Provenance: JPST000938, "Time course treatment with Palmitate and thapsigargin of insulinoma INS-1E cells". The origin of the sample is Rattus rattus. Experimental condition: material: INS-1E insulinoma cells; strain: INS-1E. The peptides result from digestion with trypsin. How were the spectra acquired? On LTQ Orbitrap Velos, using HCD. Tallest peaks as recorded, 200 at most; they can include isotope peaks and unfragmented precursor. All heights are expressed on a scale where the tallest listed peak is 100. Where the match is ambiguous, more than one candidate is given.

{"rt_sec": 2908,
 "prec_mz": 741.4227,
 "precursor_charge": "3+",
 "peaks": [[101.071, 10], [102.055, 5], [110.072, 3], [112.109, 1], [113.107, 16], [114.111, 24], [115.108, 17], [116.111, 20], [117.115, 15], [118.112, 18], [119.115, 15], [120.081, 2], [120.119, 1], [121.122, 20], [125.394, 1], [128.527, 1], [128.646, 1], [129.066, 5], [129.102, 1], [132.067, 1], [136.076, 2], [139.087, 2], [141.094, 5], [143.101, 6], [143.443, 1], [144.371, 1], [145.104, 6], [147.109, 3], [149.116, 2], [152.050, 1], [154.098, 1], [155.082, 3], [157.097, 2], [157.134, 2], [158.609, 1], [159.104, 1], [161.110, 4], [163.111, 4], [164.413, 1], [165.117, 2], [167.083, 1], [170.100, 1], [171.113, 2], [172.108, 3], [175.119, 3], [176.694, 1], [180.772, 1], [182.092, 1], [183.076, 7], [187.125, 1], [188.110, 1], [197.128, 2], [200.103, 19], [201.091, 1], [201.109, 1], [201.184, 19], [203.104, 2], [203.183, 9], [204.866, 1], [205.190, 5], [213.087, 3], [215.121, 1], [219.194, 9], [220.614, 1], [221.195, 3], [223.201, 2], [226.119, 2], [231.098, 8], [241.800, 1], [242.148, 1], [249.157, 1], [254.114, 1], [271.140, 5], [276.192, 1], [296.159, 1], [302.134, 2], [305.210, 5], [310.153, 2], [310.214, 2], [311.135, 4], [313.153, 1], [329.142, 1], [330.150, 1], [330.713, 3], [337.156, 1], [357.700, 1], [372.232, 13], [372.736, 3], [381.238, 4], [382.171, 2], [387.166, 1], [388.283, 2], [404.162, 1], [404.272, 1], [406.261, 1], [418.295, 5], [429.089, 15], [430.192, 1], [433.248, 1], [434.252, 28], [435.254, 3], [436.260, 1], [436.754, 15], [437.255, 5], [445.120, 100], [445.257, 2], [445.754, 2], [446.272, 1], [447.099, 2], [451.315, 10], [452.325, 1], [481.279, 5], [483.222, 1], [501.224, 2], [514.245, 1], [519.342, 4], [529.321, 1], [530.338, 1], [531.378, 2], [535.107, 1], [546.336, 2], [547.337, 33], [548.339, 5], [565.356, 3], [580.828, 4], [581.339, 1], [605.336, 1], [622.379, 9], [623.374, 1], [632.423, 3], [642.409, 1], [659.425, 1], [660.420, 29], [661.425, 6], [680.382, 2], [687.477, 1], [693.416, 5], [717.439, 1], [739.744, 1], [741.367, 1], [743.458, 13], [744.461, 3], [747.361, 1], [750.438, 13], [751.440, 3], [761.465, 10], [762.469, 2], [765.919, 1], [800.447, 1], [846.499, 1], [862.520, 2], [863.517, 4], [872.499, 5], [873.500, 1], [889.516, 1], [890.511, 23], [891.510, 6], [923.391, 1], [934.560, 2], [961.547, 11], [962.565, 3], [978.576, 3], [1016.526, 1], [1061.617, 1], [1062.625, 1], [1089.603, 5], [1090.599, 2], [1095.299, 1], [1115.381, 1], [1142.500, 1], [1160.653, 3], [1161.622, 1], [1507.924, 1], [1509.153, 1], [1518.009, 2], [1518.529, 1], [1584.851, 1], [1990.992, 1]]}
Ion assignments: {"451.32": "y_1+", "565.36": "y_2+", "622.38": "y_3+", "693.42": "y_4+", "750.44": "y_5+", "863.52": "y_6+", "934.56": "y_7+", "434.25": "b_1+", "547.34": "b_2+", "660.42": "b_3+", "761.47": "b_4+", "890.51": "b_5+", "961.55": "b_6+", "1089.60": "b_7+", "1160.65": "b_8+", "846.50": "y_6-NH3+", "529.32": "b_2-H2O+", "642.41": "b_3-H2O+", "743.46": "b_4-H2O+", "872.50": "b_5-H2O+", "406.26": "a_1+", "519.34": "a_2+", "632.42": "a_3+", "862.52": "a_5+", "1061.62": "a_7+", "242.15": "int. AIG", "271.14": "int. AQA", "302.13": "int. TEA", "311.14": "int. EAQ-H2O", "329.14": "int. EAQ", "430.19": "int. TEAQ", "101.07": "immonium Q", "102.06": "immonium E", "305.21": "whole tag", "113.11": "tag reporter", "114.11": "tag reporter", "115.11": "tag reporter", "116.11": "tag reporter", "117.12": "tag reporter", "118.11": "tag reporter", "119.12": "tag reporter", "120.12": "tag reporter", "121.12": "tag reporter", "435.25": "b_1+ 13C", "436.26": "b_1+ 13C2", "452.33": "y_1+ 13C", "548.34": "b_2+ 13C", "623.37": "y_3+ 13C", "661.43": "b_3+ 13C", "744.46": "b_4-H2O+ 13C", "751.44": "y_5+ 13C", "762.47": "b_4+ 13C", "873.50": "b_5-H2O+ 13C", "891.51": "b_5+ 13C", "962.57": "b_6+ 13C", "1062.63": "a_7+ 13C", "1090.60": "b_7+ 13C"}
Leading candidate: (itraq8)-ELITEAQAQAIGAGNK(itraq8), probability 0.99
Modified residues: an iTRAQ 8-plex tag on the N-terminus and an iTRAQ 8-plex tag on K16 | Chemical formula: C82[13C]14H164N26[15N]2O31 | Intensity explained: 52% | Backbone bonds with an ion: 15 of 15 | Source protein: Nucleolar MIF4G domain-containing protein 1 (Nom1, A0A8I6AUC8) | Measured neutral mass: 2221.246 Da